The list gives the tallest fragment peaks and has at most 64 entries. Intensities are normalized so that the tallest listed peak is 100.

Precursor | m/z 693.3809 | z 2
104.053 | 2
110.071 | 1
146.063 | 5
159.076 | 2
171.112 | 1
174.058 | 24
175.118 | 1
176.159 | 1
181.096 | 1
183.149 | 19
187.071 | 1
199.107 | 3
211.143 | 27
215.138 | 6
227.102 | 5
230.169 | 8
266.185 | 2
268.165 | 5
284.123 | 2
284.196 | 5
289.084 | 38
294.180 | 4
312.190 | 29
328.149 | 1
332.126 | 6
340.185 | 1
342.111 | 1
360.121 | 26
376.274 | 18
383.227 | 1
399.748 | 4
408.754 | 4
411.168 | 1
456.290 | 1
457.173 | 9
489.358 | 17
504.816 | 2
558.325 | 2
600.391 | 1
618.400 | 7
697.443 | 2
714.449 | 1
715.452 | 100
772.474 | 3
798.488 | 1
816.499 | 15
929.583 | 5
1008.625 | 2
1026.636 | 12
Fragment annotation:
m/z 715.452: y4
m/z 289.084: b2
m/z 312.190: int(PLT)
m/z 211.143: int(PL)
m/z 360.121: b3
m/z 174.058: b1
m/z 183.149: int(PL-CO)
m/z 376.274: y1
m/z 489.358: y2
m/z 816.499: y5
m/z 1026.636: y7
m/z 457.173: b4
m/z 230.169: tag ion
m/z 618.400: y3
m/z 332.126: a3
m/z 215.138: int(LT)
m/z 146.063: a1
m/z 227.102: int(PE)
m/z 929.583: y6
m/z 408.754: y5^2
m/z 294.180: int(PLT-H2O)
m/z 399.748: y5-H2O^2
m/z 199.107: int(TP)
m/z 504.816: y7-H2O^2
m/z 697.443: y4-H2O
m/z 159.076: int(DA-CO)
m/z 284.123: int(DAP)
m/z 1008.625: y7-H2O
m/z 104.053: imm M
m/z 187.071: int(DA)
m/z 456.290: y6-H2O^2
m/z 600.391: y3-H2O
m/z 181.096: int(TP-H2O)
m/z 171.112: int(TP-CO)
m/z 798.488: y5-H2O
m/z 383.227: int(APLT)
m/z 340.185: int(PEL)
m/z 342.111: b3-H2O
m/z 328.149: int(TPE)
Proposed peptide: [Acetyl]-MDAPLTPELK[TMT6plex]
How sure: firm, 99%
Other contenders: -
Modifications: acetylation on the N-terminus and a TMT 6/10/11-plex tag on K10 | Formula: C59[13C]4H105N12[15N]O19S | Calculated monoisotopic mass: 1384.7475 Da | Mass error: -0.2 ppm | Matched intensity: 95% | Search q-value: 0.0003 | Species: Nematostella vectensis | Precursor neutral mass: 1384.747 Da | Residues whose order the peaks leave open: none

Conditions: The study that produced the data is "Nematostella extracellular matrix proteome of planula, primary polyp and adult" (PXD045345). The biological source of the sample is Nematostella vectensis. Experimental condition: material: decellularized mesoglea (extracellular matrix). Protease: trypsin. Which instrument? Q Exactive.